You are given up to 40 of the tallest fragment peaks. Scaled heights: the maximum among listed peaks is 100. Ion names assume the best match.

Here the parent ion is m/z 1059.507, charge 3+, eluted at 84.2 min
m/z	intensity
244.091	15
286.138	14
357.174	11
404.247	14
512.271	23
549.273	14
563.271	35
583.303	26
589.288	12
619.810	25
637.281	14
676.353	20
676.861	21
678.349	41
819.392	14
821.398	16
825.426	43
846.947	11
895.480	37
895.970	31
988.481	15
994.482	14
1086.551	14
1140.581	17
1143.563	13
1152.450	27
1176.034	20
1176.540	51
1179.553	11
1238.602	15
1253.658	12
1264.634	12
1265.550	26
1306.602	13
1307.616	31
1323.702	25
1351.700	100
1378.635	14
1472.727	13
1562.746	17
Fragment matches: y4 = 404.25 | y22²⁺ = 1176.54 | b3 = 286.14 | b7 = 678.35 | b8 = 825.43 | b15 = 1472.73 | y11-H2O = 1306.60 | b26-NH3²⁺ = 1378.64 | int GDA = 244.09 | int GIQ(+0.98)G = 357.17
Peptide: DGLLAHAFPPGPGIQ(+0.98)GDAHFDDDELWSLGK [very low, 30%] or DGLLAHAFPPGPGIQGDAHFDDDELWSLGK with an M+1 precursor [very low, 20%]
The extra dalton could be deamidation or an isotope peak.
Precursor neutral mass: 3175.499 Da

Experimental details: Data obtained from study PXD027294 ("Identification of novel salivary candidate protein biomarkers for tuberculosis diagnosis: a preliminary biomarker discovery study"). The material is from Homo sapiens. Recorded for this sample: material: saliva. Digested with trypsin. For these measurements the instrument was Q Exactive and fragmentation was done by HCD.